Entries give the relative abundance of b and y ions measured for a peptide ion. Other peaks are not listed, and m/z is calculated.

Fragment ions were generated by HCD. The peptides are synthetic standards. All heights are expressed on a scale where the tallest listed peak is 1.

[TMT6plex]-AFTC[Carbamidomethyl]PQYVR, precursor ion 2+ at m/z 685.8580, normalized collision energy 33
175.119 : 0.82 "y1"
274.187 : 0.07 "y2"
301.207 : 0.48 "b1"
437.251 : 0.05 "y3"
448.276 : 0.25 "b2"
565.309 : 0.03 "y4"
662.362 : 0.25 "y5"
709.354 : 1.00 "b4"
806.407 : 0.03 "b5"
822.393 : 0.16 "y6"
923.440 : 0.26 "y7"
934.465 : 0.41 "b6"
1070.509 : 0.42 "y8"
1097.529 : 0.19 "b7"
1196.597 : 0.15 "b8"

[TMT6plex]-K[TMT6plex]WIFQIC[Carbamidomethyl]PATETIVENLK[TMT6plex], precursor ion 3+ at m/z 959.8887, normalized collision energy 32
376.276 : 0.35 "y1"
489.360 : 0.13 "y2"
517.334 : 0.10 "b4 2+"
581.363 : 0.74 "b5 2+"
587.428 : 0.06 "b1"
603.403 : 0.29 "y3"
637.905 : 0.55 "b6 2+"
717.920 : 1.00 "b7 2+"
732.445 : 0.29 "y4"
773.507 : 0.06 "b2"
801.965 : 0.23 "b9 2+"
831.514 : 0.48 "y5"
852.489 : 0.23 "b10 2+"
886.591 : 0.06 "b3"
917.010 : 0.19 "b11 2+"
944.598 : 0.23 "y6"
967.534 : 0.23 "b12 2+"
1024.076 : 0.06 "b13 2+"
1045.646 : 0.16 "y7"
1073.610 : 0.10 "b14 2+"
1161.719 : 0.16 "b5"
1174.688 : 0.13 "y8"
1274.802 : 0.06 "b6"
1434.833 : 0.06 "b7"
1443.826 : 0.16 "y11"
1603.856 : 0.06 "y12"

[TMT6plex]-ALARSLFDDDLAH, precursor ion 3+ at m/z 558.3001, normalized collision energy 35
156.077 : 0.70 "y1"
227.114 : 0.12 "y2"
228.116 : 0.01 "y4 2+"
301.207 : 0.02 "b1"
321.218 : 0.03 "b4 2+"
340.198 : 0.03 "y3"
364.734 : 0.01 "b5 2+"
414.291 : 0.02 "b2"
421.276 : 0.01 "b6 2+"
455.225 : 0.02 "y4"
485.328 : 0.02 "b3"
494.811 : 0.02 "b7 2+"
552.324 : 0.17 "b8 2+"
609.838 : 0.14 "b9 2+"
667.351 : 1.00 "b10 2+"
685.279 : 0.01 "y6"
723.893 : 0.24 "b11 2+"
759.412 : 0.19 "b12 2+"
1333.695 : 0.02 "b10"

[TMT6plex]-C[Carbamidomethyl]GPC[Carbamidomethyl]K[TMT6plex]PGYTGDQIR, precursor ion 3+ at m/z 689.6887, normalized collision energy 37
175.119 : 0.63 "y1"
288.203 : 0.07 "y2"
390.201 : 0.41 "b1"
416.262 : 0.96 "y3"
447.222 : 0.21 "b2"
503.751 : 0.02 "y9 2+"
531.289 : 0.88 "y4"
544.275 : 0.01 "b3"
579.812 : 0.01 "b6 2+"
588.310 : 0.09 "y5"
608.323 : 0.15 "b7 2+"
682.380 : 0.08 "y10 2+"
689.358 : 0.53 "y6"
689.854 : 0.24 "b8 2+"
704.306 : 0.10 "b4"
740.378 : 0.12 "b9 2+"
762.396 : 0.04 "y11 2+"
768.889 : 0.08 "b10 2+"
810.922 : 0.16 "y12 2+"
826.402 : 1.00 "b11 2+"
839.433 : 0.41 "y13 2+"
852.421 : 0.07 "y7"
890.432 : 0.34 "b12 2+"
909.442 : 0.14 "y8"
946.974 : 0.17 "b13 2+"
1006.495 : 0.75 "y9"
1061.564 : 0.04 "b5"
1523.784 : 0.03 "y11"
1677.858 : 0.01 "y13"

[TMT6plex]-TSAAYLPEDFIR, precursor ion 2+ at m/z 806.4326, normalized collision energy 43
175.119 : 0.80 "y1"
288.203 : 0.10 "y2"
331.218 : 0.24 "b1"
418.250 : 0.39 "b2"
435.271 : 1.00 "y3"
489.287 : 0.48 "b3"
550.298 : 0.21 "y4"
560.324 : 0.91 "b4"
679.341 : 0.03 "y5"
723.387 : 0.80 "b5"
776.394 : 0.19 "y6"
836.472 : 0.28 "b6"
889.478 : 0.05 "y7"
1052.541 : 0.06 "y8"
1062.567 : 0.01 "b8"
1123.578 : 0.06 "y9"
1177.594 : 0.06 "b9"
1194.615 : 0.05 "y10"
1281.647 : 0.06 "y11"
1324.662 : 0.01 "b10"

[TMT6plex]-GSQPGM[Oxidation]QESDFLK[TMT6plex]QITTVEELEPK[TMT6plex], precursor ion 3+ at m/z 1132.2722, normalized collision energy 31
374.224 : 0.08 "b2"
376.276 : 0.08 "y1"
473.328 : 1.00 "y2"
502.282 : 0.35 "b3"
602.371 : 0.15 "y3"
715.455 : 0.12 "y4"
844.498 : 0.12 "y5"
937.056 : 0.08 "y12 2+"
940.485 : 0.12 "b13 2+"
973.540 : 0.23 "y6"
1004.514 : 0.15 "b14 2+"
1061.056 : 0.19 "b15 2+"
1067.132 : 0.23 "y14 2+"
1072.609 : 0.08 "y7"
1162.104 : 0.04 "b17 2+"
1168.162 : 0.04 "y16 2+"
1173.656 : 0.12 "y8"
1211.638 : 0.12 "b18 2+"
1262.552 : 0.12 "b10"
1274.704 : 0.15 "y9"
1276.159 : 0.04 "b19 2+"
1340.681 : 0.08 "b20 2+"
1387.788 : 0.08 "y10"
1397.223 : 0.08 "b21 2+"
1447.267 : 0.08 "y21 2+"
1461.744 : 0.15 "b22 2+"
1515.847 : 0.04 "y11"

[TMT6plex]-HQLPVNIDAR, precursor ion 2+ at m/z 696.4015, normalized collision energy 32
175.119 : 0.17 "y1"
246.156 : 1.00 "y2"
361.183 : 0.03 "y3"
367.229 : 0.22 "b1"
402.750 : 0.01 "b5 2+"
459.772 : 0.05 "b6 2+"
495.288 : 0.28 "b2"
573.827 : 0.04 "b8 2+"
608.372 : 0.33 "b3"
687.378 : 0.08 "y6"
705.424 : 0.02 "b4"
784.431 : 0.27 "y7"
804.493 : 0.04 "b5"
897.515 : 0.12 "y8"
918.536 : 0.06 "b6"
1025.574 : 0.19 "y9"
1031.620 : 0.03 "b7"
1146.647 : 0.45 "b8"
1217.684 : 0.04 "b9"

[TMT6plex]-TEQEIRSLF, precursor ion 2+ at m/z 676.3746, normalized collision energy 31
166.086 : 0.07 "y1"
279.170 : 0.04 "y2"
331.218 : 0.13 "b1"
460.260 : 0.23 "b2"
493.777 : 0.35 "b6 2+"
522.303 : 0.06 "y4"
537.293 : 0.21 "b7 2+"
588.319 : 0.20 "b3"
593.835 : 0.34 "b8 2+"
635.388 : 0.71 "y5"
717.362 : 1.00 "b4"
764.430 : 0.06 "y6"
830.446 : 0.24 "b5"
892.489 : 0.21 "y7"
1021.531 : 0.19 "y8"

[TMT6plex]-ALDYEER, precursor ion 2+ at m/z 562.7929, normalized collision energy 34
175.119 : 0.59 "y1"
301.207 : 0.16 "b1"
304.162 : 1.00 "y2"
414.291 : 0.08 "b2"
433.204 : 0.01 "y3"
529.318 : 0.67 "b3"
596.267 : 0.42 "y4"
692.382 : 0.12 "b4"
711.294 : 0.02 "y5"
821.424 : 0.27 "b5"
824.378 : 0.04 "y6"
950.467 : 0.09 "b6"

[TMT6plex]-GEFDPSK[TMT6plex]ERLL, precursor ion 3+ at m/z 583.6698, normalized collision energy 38
287.192 : 0.02 "b1"
401.287 : 0.03 "y3"
416.234 : 0.07 "b2"
536.340 : 1.00 "y7 2+"
563.303 : 0.04 "b3"
610.340 : 0.01 "b7 2+"
674.861 : 0.01 "b8 2+"
678.330 : 0.52 "b4"